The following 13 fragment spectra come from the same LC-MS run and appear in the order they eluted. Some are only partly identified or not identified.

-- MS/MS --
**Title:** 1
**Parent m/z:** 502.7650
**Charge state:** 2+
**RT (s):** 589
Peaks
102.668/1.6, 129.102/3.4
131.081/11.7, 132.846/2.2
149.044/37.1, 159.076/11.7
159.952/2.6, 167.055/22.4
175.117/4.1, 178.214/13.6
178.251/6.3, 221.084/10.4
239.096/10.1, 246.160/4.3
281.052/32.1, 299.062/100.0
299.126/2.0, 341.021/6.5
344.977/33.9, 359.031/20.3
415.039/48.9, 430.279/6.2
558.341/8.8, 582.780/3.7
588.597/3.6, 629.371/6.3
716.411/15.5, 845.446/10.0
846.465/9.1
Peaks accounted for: {"716.41": "y7", "159.08": "b2", "131.08": "a2", "845.45": "y8", "558.34": "y5", "629.37": "y6", "430.28": "y4", "246.16": "y2", "175.12": "y1"}
Likeliest peptide: SAESAQALAR as its M+1 isotope
Certainty: secure, 99%
Calculated monoisotopic mass: 1002.5094 Da | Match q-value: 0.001

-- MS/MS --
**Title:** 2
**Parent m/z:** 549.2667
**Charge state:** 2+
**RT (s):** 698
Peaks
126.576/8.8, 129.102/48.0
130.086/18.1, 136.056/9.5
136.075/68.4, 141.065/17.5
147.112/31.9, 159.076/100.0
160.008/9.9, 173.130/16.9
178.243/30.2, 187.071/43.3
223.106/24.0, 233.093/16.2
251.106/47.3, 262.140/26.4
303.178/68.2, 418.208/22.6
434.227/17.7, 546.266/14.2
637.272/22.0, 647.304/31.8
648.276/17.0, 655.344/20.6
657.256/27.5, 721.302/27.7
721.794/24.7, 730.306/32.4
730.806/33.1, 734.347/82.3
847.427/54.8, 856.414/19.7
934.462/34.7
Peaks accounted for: {"734.35": "y6", "136.08": "Imm-Y", "303.18": "y2", "847.43": "y7", "251.11": "b2", "934.46": "y8", "647.30": "y5", "223.11": "a2", "418.21": "y3", "233.09": "b2-H2O", "546.27": "y4"}
Likeliest peptide: YSLSTQN(deam)QR
Certainty: secure, 98%
Calculated monoisotopic mass: 1096.5149 Da | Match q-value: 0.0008

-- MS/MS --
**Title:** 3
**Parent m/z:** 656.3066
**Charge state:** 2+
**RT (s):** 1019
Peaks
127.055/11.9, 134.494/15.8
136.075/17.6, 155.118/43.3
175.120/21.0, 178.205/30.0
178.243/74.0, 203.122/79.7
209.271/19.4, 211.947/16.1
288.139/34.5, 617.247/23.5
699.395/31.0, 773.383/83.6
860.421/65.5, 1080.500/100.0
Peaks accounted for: {"1080.50": "y10", "773.38": "y7", "203.12": "a2", "860.42": "y8", "288.14": "b3", "175.12": "y1", "136.08": "Imm-Y"}
Likeliest peptide: VMGYSPSSETPR as its M+1 isotope
Certainty: probable, 90%
Calculated monoisotopic mass: 1309.5973 Da | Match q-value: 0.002

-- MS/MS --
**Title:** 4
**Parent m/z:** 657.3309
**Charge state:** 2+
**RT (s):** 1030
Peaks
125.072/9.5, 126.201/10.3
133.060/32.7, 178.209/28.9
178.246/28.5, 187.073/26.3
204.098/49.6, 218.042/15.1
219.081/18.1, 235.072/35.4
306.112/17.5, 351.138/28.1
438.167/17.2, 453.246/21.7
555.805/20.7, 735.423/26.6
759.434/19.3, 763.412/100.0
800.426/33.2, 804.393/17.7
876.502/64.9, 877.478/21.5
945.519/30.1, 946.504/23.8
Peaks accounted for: {"763.41": "b8", "876.50": "b9", "204.10": "y2", "133.06": "y1", "945.52": "b10-H2O", "351.14": "y3", "187.07": "y2-NH3", "453.25": "b4", "219.08": "internal M(ox)A", "804.39": "y8", "306.11": "internal SM(ox)A", "438.17": "y4"}
Likeliest peptide: LTHTGPGVLSM(ox)AN
Certainty: secure, 99%
Calculated monoisotopic mass: 1312.6445 Da | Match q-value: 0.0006 | Peptide ends: one end was not made by the enzyme

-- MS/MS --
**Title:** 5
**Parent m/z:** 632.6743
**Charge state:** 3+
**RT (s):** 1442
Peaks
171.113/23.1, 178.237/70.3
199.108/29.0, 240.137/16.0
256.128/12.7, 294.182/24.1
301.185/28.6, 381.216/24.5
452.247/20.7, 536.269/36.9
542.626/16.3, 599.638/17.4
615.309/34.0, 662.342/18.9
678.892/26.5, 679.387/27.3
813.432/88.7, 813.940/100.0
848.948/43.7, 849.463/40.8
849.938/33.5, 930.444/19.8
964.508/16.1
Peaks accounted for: {"813.94": "y15++ isotope", "813.43": "y15++", "848.95": "y16++", "199.11": "b2", "679.39": "y12++ isotope", "678.89": "y12++", "381.22": "y7++", "171.11": "a2", "662.34": "y6", "542.63": "y15+++", "256.13": "internal PTG"}
Likeliest peptide: TPAPGDQRPTIVPTGPYK as its M+1 isotope
Certainty: probable, 90%
Calculated monoisotopic mass: 1893.9949 Da | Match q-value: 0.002

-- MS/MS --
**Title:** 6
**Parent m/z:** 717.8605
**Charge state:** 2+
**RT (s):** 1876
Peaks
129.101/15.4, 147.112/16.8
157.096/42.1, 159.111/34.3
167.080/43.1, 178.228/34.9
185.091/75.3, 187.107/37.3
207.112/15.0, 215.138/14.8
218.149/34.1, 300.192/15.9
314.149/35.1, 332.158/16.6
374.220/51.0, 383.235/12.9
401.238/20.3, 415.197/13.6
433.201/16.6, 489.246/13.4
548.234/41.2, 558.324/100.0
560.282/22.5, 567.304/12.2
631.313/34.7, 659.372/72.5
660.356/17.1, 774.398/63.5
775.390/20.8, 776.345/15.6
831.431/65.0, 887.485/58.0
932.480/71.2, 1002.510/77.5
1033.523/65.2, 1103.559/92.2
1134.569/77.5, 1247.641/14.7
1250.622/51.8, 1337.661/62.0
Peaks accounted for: nothing assigned
Likeliest peptide: unidentified

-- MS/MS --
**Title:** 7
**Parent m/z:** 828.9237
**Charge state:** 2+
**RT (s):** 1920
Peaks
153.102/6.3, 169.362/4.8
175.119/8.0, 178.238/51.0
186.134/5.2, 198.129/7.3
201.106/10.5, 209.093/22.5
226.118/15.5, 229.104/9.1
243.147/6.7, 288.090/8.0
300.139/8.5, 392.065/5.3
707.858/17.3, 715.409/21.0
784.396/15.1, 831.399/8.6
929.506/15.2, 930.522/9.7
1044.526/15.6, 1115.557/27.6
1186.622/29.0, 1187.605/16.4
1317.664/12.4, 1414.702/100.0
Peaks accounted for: {"1414.70": "y13", "1186.62": "y11", "1115.56": "y10", "715.41": "y6", "707.86": "y13++", "1044.53": "y9", "226.12": "b2-NH3", "929.51": "y8", "1317.66": "y12", "300.14": "internal PMA", "175.12": "y1", "243.15": "b2"}
Likeliest peptide: NKPMAADVDIE(me)NVAR
Certainty: favoured, 80%

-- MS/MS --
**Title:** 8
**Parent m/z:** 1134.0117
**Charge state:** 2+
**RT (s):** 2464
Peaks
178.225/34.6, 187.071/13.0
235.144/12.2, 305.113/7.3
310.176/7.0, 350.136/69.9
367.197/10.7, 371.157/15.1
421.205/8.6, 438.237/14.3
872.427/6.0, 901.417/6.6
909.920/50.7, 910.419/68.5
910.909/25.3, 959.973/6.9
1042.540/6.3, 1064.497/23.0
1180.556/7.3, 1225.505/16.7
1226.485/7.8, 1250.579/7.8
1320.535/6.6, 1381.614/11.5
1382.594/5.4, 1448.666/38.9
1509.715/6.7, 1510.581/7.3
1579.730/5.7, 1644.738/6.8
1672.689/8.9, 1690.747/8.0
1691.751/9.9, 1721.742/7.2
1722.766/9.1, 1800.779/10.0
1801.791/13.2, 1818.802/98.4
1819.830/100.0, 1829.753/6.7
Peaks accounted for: {"1818.80": "y18", "350.14": "b3", "910.42": "y18++ isotope", "909.92": "y18++", "1448.67": "y14", "1225.51": "b12", "371.16": "internal PGSE", "438.24": "y4", "1801.79": "y18-NH3", "187.07": "b2", "367.20": "y3", "1800.78": "y18-H2O", "421.21": "y4-NH3", "1250.58": "y12", "1721.74": "y17", "310.18": "y2", "1829.75": "b18", "1042.54": "y10", "872.43": "y8"}
Likeliest peptide: GEYVPGSEPTADAVGTFEAGYK + a sodium ion in place of a proton (+21.982 Da) (site open)
Certainty: probable, 90%

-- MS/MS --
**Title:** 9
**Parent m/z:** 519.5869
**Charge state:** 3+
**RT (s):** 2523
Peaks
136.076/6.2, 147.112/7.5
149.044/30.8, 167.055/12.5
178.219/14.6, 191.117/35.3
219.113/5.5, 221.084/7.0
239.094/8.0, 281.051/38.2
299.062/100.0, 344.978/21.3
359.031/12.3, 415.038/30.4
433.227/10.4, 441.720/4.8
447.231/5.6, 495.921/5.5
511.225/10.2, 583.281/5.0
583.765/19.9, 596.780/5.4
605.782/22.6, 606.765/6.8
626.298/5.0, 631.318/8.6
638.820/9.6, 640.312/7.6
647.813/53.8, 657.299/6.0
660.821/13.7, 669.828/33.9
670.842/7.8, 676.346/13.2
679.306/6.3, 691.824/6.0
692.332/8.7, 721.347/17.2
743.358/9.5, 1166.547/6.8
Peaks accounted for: nothing assigned
Likeliest peptide: not identified

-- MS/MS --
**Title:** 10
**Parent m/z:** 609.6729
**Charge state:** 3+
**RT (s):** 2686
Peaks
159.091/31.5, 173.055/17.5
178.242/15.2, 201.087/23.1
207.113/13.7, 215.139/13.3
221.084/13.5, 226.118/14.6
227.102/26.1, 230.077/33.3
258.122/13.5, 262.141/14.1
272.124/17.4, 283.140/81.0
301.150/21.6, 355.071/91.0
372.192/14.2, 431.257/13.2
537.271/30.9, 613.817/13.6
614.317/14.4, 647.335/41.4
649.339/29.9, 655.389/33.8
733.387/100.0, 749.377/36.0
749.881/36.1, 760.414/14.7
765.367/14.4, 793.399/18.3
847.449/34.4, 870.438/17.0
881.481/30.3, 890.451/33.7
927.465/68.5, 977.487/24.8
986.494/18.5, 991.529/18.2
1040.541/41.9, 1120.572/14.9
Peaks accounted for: nothing assigned
Likeliest peptide: no reliable match

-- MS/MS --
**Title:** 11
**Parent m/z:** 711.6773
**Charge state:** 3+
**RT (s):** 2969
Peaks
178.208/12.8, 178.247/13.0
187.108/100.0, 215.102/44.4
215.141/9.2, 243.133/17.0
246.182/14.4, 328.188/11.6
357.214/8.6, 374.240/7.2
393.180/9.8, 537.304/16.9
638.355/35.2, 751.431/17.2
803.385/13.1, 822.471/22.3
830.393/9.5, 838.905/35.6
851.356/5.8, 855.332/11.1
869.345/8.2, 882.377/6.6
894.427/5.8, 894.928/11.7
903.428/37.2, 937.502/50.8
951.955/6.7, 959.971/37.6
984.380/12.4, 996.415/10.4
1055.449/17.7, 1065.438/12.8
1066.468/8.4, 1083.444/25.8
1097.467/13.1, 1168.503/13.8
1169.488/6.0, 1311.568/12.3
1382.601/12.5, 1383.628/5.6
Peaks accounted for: nothing assigned
Likeliest peptide: no confident match

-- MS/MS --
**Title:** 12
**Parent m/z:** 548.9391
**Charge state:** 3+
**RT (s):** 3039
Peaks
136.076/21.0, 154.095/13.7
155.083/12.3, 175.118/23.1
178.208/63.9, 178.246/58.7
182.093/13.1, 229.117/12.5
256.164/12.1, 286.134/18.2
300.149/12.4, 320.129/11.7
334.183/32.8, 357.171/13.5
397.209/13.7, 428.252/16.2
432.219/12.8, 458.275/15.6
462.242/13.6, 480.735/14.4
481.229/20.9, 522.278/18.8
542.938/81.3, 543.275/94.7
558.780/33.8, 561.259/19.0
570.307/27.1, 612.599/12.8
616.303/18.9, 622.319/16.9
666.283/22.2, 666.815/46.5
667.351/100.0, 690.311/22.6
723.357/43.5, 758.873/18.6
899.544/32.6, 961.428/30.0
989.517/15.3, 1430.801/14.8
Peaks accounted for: {"667.35": "y5", "543.28": "parent-H2O+++ isotope", "542.94": "parent-H2O+++", "666.82": "y12++", "723.36": "y13++", "558.78": "y10++", "334.18": "y5++", "961.43": "b10-NH3", "570.31": "y4", "175.12": "y1", "758.87": "y14++", "480.74": "y8++", "397.21": "b4-NH3", "182.09": "b2-H2O", "256.16": "internal GVV"}
Likeliest peptide: QAITDGVVGDPFTFR plus a sodium ion in place of a proton (+21.982 Da), site not determined
Certainty: probable, 90%

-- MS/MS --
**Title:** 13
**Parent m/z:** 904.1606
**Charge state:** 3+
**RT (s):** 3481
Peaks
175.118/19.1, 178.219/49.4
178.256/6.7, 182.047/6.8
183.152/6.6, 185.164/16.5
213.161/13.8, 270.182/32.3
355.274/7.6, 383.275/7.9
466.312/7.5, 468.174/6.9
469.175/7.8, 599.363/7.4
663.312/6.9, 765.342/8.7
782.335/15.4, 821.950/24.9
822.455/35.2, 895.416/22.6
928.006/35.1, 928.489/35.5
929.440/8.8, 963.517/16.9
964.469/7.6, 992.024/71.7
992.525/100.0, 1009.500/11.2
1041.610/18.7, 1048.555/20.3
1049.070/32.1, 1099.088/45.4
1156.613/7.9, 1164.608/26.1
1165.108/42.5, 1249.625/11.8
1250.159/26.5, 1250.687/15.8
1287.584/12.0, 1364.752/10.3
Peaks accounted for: nothing assigned
Likeliest peptide: no reliable match

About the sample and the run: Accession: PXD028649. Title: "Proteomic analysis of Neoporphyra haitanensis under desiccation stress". Species: Pyropia haitanensis. Freeze-dried thalli lysed in SDT buffer, acetone-precipitated, trypsin-digested, desalted; peptides fractionated and analysed by nano-LC (Easy-nLC 1200, PepMap C18) MS/MS on an Orbitrap Fusion Lumos; label-free quantification. Conditions of this sample: material: thalli; treatment: desiccation to 5% relative water content. Proteins were proteolysed with trypsin. Instrument: Orbitrap Fusion Lumos; fragmentation: HCD.